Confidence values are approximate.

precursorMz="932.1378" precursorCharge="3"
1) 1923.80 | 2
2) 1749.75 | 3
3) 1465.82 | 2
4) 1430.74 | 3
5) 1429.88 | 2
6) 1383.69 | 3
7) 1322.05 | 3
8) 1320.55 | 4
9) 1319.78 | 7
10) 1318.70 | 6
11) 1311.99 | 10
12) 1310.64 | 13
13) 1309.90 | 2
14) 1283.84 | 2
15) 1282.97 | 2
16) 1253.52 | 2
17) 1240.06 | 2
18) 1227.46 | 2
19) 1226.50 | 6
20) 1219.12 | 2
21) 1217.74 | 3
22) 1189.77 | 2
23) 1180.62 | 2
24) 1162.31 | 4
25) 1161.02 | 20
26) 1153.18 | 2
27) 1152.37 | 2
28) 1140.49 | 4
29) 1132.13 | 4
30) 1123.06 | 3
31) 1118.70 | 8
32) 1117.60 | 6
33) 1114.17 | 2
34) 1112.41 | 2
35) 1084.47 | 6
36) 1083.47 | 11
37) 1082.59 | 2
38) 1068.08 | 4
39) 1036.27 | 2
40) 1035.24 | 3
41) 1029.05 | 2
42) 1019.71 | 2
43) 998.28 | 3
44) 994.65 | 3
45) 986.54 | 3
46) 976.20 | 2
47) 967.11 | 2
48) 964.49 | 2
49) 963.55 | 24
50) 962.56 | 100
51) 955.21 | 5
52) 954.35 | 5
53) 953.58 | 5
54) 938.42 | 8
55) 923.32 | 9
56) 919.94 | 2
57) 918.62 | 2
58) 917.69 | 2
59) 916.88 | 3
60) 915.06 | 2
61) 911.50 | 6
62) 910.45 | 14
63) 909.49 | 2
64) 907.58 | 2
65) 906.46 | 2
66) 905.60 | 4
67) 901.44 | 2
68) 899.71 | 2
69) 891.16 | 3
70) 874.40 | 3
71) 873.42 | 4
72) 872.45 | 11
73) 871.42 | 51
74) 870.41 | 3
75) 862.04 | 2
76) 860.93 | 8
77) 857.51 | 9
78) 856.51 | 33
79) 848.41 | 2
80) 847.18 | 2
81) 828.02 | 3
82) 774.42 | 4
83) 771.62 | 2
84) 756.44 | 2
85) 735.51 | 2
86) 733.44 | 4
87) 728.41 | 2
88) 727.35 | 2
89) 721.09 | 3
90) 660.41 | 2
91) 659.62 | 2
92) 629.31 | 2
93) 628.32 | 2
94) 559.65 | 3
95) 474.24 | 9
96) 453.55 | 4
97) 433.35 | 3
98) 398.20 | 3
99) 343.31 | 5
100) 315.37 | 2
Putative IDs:
#1 [TMT6plex]-LMPGQDPDK[TMT6plex]TISDMFQNQDR	very strong
Mods: a TMT 6/10/11-plex tag on the N-terminus and a TMT 6/10/11-plex tag on K9; Chemical formula: C113[13C]8H194N30[15N]2O39S2; Calculated monoisotopic mass: 2793.3831 Da; Precursor mass error: +3.0 ppm; Intensity explained: 51%; Bonds covered: 14 of 19; Protein: Peptidyl-prolyl cis-trans isomerase FKBP10 (Fkbp10, Q61576); Residues: 536-555; Protein's organism: Mus musculus; Residues the ladder does not order: P7-D8, K9-T10, S12-D13, N17-D19
Annotated peaks: 938.42: y7; 1140.49: y9; 1253.52: y10; 856.51: y12++; 962.56: y14++; 1112.41: y17++; 1161.02: y18++; 1226.50: y19++; 343.31: b1; 474.24: b2; 628.32: b4; 756.44: b5; 1083.47: b8; 828.02: b11++; 994.65: b14++; 1068.08: b15++; 1132.13: b16++; 1310.64: b19++; 919.94: b13-H2O++; 1123.06: b16-H2O++; 871.42: b6 or b12++; 1084.47: b8 13C

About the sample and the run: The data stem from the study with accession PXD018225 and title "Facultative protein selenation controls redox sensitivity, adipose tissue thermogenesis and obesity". Material from Mus musculus was analysed. The enzyme used for digestion was trypsin. Instrument and fragmentation method: LTQ Orbitrap Velos, CID. Fragment masses are of low resolution, good to about 0.5 m/z.